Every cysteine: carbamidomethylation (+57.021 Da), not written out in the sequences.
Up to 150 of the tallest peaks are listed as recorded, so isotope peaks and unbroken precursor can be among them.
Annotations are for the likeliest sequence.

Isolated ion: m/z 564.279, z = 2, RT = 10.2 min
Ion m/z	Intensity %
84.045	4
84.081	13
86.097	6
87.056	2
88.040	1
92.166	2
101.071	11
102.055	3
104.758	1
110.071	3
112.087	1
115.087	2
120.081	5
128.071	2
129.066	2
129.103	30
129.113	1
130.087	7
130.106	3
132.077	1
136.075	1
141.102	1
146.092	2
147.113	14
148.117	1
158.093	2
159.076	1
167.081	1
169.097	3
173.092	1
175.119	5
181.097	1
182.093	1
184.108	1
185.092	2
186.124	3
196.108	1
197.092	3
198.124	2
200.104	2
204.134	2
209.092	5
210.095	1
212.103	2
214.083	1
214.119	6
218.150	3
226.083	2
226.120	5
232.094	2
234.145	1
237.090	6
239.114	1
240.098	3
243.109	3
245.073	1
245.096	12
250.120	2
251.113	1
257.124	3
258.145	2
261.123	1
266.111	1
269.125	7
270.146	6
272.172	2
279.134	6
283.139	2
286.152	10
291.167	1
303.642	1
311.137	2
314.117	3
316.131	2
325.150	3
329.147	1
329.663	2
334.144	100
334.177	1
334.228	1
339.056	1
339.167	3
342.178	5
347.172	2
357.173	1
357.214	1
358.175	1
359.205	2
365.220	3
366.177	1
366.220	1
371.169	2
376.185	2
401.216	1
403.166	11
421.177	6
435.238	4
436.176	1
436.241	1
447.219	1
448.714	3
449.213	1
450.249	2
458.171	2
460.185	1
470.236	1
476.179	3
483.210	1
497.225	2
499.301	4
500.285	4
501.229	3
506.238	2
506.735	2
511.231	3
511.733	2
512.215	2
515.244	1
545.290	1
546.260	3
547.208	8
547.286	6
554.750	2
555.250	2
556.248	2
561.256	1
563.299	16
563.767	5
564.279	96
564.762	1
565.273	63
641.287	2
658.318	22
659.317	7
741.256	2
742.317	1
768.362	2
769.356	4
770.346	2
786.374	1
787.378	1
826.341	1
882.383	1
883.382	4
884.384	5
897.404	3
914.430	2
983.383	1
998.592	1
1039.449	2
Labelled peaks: precursor++ = 564.279, y1-H2O+ = 129.103, y6+ = 658.318, y1+ = 147.113, immonium K-NH3 = 84.081, immonium Q = 101.071, y6+ M+1 = 659.317, y1-NH3+ = 130.087, b2+ = 214.119, b3+ = 342.178, immonium Q-NH3 = 84.045, y7-NH3+ = 769.356, b3-NH3+ = 325.150, a2+ = 186.124, y8-H2O++ = 448.714, b2-NH3+ = 197.092, y8-NH3+ = 897.404, y1-H2O+ M+1 = 130.106, y8+ = 914.430, y6++ = 329.663, y3+ = 376.185, y6-NH3+ = 641.287, y7-H2O+ = 768.362, immonium N = 87.056, y4+ = 447.219, immonium D = 88.040, y8-H2O++ M+1 = 449.213, y7+ = 786.374, b4+ = 470.236, y1+ M+1 = 148.117, y7+ M+1 = 787.378, y3-H2O+ = 358.175, b2-H2O+ = 196.108
Match: VNQQPNANDK (99%)
Modifications: none; Elemental formula: C45H74N16O18; Explained intensity: 36%; Bonds covered: 6 of 9; From protein: Ubiquitin carboxyl-terminal hydrolase 14 (Usp14, Q9JMA1); Location: 382-391; Organism: Mus musculus; Measured neutral mass: 1126.543 Da; Order taken from the database: V1-N2, P5-N6, N8-D9

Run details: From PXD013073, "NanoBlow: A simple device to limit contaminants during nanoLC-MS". The sample under study is from Mus musculus. Recorded for this sample: material: brain tryptic digest; dose: 100 ng peptide injected. The digest was prepared with trypsin. How were the spectra acquired? On Q Exactive, using HCD.